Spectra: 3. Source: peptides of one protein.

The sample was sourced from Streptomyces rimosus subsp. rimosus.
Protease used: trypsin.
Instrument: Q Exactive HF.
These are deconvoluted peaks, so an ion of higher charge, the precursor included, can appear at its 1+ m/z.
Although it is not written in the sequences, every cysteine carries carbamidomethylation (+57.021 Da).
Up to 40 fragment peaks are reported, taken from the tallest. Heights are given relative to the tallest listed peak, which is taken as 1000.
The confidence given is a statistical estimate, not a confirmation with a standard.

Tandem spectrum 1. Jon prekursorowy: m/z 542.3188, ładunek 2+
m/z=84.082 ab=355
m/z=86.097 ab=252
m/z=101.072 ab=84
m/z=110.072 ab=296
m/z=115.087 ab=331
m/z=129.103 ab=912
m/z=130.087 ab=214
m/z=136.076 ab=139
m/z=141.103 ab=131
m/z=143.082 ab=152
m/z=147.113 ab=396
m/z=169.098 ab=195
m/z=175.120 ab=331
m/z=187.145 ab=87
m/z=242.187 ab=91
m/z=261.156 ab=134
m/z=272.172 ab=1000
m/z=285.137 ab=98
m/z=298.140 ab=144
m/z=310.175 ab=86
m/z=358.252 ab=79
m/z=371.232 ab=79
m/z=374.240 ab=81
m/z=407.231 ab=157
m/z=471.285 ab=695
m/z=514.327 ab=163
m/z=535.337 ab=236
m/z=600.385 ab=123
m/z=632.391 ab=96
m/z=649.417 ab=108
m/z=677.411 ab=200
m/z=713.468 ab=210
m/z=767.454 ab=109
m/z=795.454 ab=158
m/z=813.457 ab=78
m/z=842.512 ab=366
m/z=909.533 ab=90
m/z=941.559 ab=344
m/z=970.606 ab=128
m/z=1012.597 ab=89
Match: AAPARPLPYK
Match confidence: 99%
Labelled peaks:
mz,ion
84.08,imm. K-NH3
86.10,imm. L/I
115.09,a2
129.10,y1-H2O
130.09,y1-NH3
136.08,imm. Y
143.08,b2
147.11,y1
310.18,y2
407.23,y3
471.29,y8^2+
535.34,PARPL internal
632.39,PARPLP internal
649.42,a7
677.41,b7
941.56,y8
1012.60,y9

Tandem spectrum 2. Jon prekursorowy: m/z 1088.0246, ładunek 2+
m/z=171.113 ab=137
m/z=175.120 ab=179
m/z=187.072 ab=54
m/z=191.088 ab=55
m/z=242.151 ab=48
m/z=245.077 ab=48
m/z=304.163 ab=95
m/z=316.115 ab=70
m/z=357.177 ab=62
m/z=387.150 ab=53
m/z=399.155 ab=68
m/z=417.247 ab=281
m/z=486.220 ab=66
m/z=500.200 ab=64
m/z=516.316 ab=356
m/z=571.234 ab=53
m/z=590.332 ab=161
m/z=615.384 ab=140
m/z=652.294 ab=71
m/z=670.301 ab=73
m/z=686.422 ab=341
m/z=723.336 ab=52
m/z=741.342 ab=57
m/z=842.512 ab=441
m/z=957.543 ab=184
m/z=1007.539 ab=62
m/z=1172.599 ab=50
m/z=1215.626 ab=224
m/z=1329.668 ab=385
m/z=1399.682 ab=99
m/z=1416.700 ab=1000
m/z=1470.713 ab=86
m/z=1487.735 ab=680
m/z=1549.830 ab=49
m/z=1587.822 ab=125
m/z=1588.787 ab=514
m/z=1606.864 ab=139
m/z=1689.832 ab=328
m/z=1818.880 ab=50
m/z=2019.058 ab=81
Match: AVADETTASNEEDGVAVVLER
Match confidence: 99%
Labelled peaks:
mz,ion
171.11,b2
175.12,y1
187.07,AD internal
242.15,b3
245.08,DE internal
304.16,y2
316.12,ADE internal
357.18,b4
417.25,y3
486.22,b5
516.32,y4
615.38,y5
670.30,b7-H2O
686.42,y6
741.34,b8-H2O
842.51,y8
957.54,y9
1215.63,y11
1329.67,y12
1399.68,y13-NH3
1416.70,y13
1470.71,y14-NH3
1487.74,y14
1588.79,y15
1689.83,y16
1818.88,y17

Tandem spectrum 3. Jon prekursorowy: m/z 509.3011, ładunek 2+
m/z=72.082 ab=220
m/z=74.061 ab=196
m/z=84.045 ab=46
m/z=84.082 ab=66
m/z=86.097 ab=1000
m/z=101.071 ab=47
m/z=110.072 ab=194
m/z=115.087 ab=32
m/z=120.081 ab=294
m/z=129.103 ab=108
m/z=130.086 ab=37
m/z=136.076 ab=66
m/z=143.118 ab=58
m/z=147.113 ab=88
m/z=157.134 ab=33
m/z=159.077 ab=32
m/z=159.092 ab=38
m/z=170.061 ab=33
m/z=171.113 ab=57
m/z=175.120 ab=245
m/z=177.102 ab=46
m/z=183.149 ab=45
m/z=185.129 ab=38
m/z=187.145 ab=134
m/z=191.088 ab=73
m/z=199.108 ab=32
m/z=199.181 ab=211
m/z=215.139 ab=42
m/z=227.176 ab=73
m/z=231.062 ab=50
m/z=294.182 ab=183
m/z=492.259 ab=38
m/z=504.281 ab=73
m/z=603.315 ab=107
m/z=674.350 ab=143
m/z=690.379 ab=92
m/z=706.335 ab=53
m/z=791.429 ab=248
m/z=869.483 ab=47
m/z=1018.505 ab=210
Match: LLTSVTLDR
Match confidence: 95%
Labelled peaks:
mz,ion
72.08,imm. V
74.06,imm. T
86.10,imm. L/I
175.12,y1
187.15,LT-CO internal
199.18,a2
215.14,LT internal
227.18,b2
504.28,y4
690.38,y6
791.43,y7

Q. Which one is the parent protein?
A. Sugar phosphatase YidA (yidA, A0ABY3Z1Z1).

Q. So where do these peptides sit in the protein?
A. AAPARPLPYK (11-20), LLTSVTLDR (95-103), AVADETTASNEEDGVAVVLER (257-277).

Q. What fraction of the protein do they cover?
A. 40 of 281 residues, which is 14%.